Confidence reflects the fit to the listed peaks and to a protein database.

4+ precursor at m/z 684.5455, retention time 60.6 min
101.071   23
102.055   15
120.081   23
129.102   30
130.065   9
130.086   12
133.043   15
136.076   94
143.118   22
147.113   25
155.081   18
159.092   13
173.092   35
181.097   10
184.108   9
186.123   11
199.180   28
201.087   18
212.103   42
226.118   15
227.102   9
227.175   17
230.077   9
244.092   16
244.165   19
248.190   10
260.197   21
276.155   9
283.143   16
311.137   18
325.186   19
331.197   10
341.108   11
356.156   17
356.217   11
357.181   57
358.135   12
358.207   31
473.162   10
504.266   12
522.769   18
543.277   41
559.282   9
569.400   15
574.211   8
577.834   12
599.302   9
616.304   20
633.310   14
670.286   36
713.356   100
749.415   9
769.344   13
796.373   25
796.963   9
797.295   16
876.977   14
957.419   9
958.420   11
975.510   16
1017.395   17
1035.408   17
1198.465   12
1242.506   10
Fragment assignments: y1 147.113, y3 358.207, y5 559.282, y6 616.304, y7 713.356, y7++ 357.181, b2 230.077, b3 358.135, b4 473.162, b5 574.211, y1-H2O 129.102, y1-NH3 130.086, b3-NH3 341.108, internal PNL 325.186, internal PGSN 356.156, imm Q 101.071, imm Y 136.076, imm W 159.092
Best match: NDQDTWDYTNPNLSGQGDPGSNPNK picked at isotope +1, fairly high
Modifications: none
Intensity explained: 40%
Bond coverage: 9 of 24
Protein: Heterogeneous nuclear ribonucleoprotein L (HNRNPL, P14866)
Measured neutral mass: 2734.153 Da (M+1 peak)

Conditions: Organism: Homo sapiens. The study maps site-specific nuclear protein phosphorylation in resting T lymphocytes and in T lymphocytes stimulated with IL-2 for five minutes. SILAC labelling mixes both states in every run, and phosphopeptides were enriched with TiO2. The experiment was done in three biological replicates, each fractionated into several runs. Experimental condition: material: T lymphocyte nuclei; extract: TiO2 phosphopeptide enrichment; silac mix: resting vs IL-2 stimulated 5 min. Protein digestion was performed with trypsin. How were the ions fragmented? By HCD.